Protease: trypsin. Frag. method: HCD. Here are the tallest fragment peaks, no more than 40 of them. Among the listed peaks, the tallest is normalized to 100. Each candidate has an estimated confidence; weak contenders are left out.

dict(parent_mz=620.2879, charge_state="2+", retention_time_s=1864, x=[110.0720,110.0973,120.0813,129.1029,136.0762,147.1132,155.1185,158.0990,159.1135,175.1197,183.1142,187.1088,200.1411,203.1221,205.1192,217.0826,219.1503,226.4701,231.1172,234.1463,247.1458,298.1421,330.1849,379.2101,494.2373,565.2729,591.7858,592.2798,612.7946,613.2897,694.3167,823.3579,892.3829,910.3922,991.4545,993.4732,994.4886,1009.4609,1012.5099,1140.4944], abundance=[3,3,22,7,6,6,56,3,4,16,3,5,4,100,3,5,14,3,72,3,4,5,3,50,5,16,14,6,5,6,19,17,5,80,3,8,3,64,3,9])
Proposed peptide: VMVSEEADGFR (near certain, 99%)
Modified residues: none
Matched intensity: 74%
Bond coverage: 9 of 10
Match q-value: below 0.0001
Fragment annotation:
* 175.1197 = y(1) +R
* 379.2101 = y(3) +GF
* 494.2373 = y(4) +D
* 565.2729 = y(5) +A
* 694.3167 = y(6) +E
* 823.3579 = y(7) +E
* 910.3922 = y(8) +S
* 1009.4609 = y(9) +V
* 1140.4944 = y(10) +M
* 231.1172 = b(2) +VM
* 330.1849 = b(3) +V
* 892.3829 = y(8)-H2O
* 991.4545 = y(9)-H2O
* 203.1221 = a(2)
* 159.1135 = internal VS-CO
* 187.1088 = internal VS
* 217.0826 = internal SE
* 120.0813 = imm F